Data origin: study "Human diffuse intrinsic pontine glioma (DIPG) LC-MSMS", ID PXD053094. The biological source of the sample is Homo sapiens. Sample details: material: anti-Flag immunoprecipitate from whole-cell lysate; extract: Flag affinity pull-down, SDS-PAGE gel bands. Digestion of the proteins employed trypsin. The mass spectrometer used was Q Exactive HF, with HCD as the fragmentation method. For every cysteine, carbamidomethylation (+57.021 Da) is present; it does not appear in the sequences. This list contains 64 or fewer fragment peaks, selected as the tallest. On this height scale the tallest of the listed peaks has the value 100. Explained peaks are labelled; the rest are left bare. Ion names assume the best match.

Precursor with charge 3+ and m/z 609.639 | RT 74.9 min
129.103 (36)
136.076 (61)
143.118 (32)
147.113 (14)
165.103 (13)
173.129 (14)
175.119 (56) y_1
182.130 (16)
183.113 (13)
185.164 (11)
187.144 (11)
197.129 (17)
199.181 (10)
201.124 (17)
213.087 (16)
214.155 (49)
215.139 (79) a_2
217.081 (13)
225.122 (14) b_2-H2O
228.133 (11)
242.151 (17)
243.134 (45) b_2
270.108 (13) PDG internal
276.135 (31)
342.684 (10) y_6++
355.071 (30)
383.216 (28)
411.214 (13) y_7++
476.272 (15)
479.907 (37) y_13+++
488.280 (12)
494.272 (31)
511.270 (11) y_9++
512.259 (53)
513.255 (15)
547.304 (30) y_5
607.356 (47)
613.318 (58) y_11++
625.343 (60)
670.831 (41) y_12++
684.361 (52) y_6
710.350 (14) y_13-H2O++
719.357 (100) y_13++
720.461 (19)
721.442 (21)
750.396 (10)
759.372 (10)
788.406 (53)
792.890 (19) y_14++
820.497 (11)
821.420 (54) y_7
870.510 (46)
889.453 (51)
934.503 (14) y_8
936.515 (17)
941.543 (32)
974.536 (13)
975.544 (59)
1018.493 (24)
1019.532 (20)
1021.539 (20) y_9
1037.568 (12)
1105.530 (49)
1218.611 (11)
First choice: ELFPDGFSIHHAGMLR (confident, 99%)
Formula: C83H123N23O22S
Theoretical neutral mass: 1825.8934 Da
Matched intensity: 37%
Cleavages seen: 10 of 15
Source protein: Activating signal cointegrator 1 complex subunit 3 (ASCC3, Q8N3C0)
Protein's organism: Homo sapiens
Order not shown by the fragments: E1-L2, G6-F7, A12-L15